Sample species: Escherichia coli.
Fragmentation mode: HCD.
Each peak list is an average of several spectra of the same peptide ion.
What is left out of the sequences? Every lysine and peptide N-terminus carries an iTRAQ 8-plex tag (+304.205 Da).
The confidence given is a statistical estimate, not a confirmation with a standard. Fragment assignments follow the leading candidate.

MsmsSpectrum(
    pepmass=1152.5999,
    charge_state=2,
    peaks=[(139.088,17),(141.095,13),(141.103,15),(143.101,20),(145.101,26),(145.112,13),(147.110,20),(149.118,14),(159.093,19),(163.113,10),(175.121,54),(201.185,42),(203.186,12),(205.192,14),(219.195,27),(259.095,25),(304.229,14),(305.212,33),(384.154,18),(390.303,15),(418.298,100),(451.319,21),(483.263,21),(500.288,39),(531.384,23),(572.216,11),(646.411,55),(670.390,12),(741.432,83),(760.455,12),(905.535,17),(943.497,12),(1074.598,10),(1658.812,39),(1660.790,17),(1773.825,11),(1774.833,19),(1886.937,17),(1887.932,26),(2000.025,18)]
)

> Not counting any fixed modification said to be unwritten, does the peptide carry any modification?
No, there is none to report.

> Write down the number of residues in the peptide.
Residue count: 18.

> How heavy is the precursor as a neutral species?
(m/z − 1.00728) × 2 = 2303.185 Da.

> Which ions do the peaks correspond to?
ion	m/z
y1	175.121
y4	500.288
y6	670.390
y7	741.432
y9	943.497
y15	1658.812
y16	1773.825
y17	1886.937
b1	418.298
b2	531.384
b3	646.411
b5	760.455
b7	1074.598
y4-NH3	483.263
a1	390.303
immonium W	159.093
cleaved tag	305.212
y16 M+1	1774.833
y17 M+1	1887.932

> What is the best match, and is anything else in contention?
LLDGGWQTWSDAGLPVER, 99%

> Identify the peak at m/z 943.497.
The ion observed at m/z 943.497 is y9. It represents the last 9 residues (SDAGLPVER), charge 1+.

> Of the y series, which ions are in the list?
y1, y4, y6, y7, y9, y15, y16 and y17.